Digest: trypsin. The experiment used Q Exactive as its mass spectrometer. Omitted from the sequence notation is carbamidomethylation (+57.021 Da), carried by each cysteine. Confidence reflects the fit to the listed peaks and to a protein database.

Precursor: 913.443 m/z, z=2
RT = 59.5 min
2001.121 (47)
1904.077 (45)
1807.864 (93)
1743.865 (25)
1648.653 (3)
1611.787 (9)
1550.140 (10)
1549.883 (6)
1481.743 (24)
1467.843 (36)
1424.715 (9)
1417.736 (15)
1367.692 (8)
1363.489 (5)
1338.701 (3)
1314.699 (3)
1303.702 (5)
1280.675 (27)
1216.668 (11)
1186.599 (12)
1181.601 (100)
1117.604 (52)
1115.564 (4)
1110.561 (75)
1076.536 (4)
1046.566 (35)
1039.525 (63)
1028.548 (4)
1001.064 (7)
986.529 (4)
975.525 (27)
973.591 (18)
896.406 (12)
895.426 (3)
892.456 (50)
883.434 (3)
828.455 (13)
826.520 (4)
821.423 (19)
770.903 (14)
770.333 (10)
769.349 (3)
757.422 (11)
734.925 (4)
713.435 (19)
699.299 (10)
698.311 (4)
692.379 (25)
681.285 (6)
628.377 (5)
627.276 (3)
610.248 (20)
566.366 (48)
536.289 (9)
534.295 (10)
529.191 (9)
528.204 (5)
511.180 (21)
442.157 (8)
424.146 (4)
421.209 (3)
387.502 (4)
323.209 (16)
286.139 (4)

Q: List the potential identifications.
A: QSEGGSVAAFAEGVTM[Oxidation]IR 99%

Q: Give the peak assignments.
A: internal EGV at 286.14, b5-NH3 at 442.16, b6-H2O at 528.20, b6-NH3 at 529.19, y4 at 536.29, b7-H2O at 627.28, y6-CH4SO at 628.38, y6 at 692.38, b8-H2O at 698.31, b8-NH3 at 699.30, y7-CH4SO at 757.42, b9-H2O at 769.35, b9-NH3 at 770.33, y7 at 821.42, y8-CH4SO at 828.46, y8 at 892.46, y9-CH4SO at 975.53, y9 at 1039.53, y10-CH4SO at 1046.57, y10 at 1110.56, y11-CH4SO at 1117.60, y11 at 1181.60, y12-CH4SO at 1216.67, y12 at 1280.68, y13-CH4SO at 1303.70, y13 at 1367.69, y15-CH4SO at 1417.74, y14 at 1424.72, y15 at 1481.74

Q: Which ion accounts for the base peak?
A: Peak at m/z 1181.601, assigned y11: the last 11 residues (AAFAEGVTMIR), charge 1+.

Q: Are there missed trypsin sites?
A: None.

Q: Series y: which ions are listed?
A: y4, y6, y7, y8, y9, y10, y11, y12, y13, y14 and y15.

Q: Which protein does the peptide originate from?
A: Protein GrpE (grpE, A0A0B7GTD2, Treponema phagedenis), residues 114 to 131.